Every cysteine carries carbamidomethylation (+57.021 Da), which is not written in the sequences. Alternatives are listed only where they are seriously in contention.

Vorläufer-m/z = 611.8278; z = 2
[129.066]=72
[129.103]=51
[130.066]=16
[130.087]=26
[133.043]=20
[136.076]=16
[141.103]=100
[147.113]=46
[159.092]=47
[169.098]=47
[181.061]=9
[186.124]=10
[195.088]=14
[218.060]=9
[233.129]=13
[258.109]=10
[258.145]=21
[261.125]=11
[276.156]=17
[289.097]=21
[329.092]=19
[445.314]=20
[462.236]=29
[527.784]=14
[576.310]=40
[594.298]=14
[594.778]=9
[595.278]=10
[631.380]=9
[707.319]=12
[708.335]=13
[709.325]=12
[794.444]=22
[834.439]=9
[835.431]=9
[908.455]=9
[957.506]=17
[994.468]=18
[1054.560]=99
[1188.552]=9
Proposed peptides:
* APPYYADLGKK (0.99)
Modified residues: none
Formula: C58H87N13O16
Calculated monoisotopic mass: 1221.6394 Da
Precursor mass error: +1.4 ppm
Matched intensity: 56%
Backbone bonds with an ion: 7 of 10
Source protein: Voltage-dependent anion-selective channel protein 3 (101739703, A0A8R2APP9)
Taxon: Bombyx mori
Precursor neutral mass: 1221.641 Da
Peak assignments: 129.10 -> y1-H2O, 130.09 -> y1-NH3, 136.08 -> Y immonium, 141.10 -> a2, 147.11 -> y1, 169.10 -> b2, 186.12 -> GK internal, 233.13 -> PY-CO internal, 261.13 -> PY internal, 445.31 -> y4, 527.78 -> y9++, 576.31 -> y10++, 631.38 -> y6, 794.44 -> y7, 957.51 -> y8, 1054.56 -> y9
Looks chimeric with: GAECGAVGHCTATVWEK, 3+, precursor 611.61. Ions: 129.07 -> b2, 258.11 -> b3, 276.16 -> y2, 462.24 -> y3, 834.44 -> y7, 994.47 -> y8, 1188.55 -> y10

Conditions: The sample material stems from Bombyx mori. Protease for the digest: trypsin. Peptides were fragmented with HCD and the spectra were recorded on Orbitrap Exploris 480.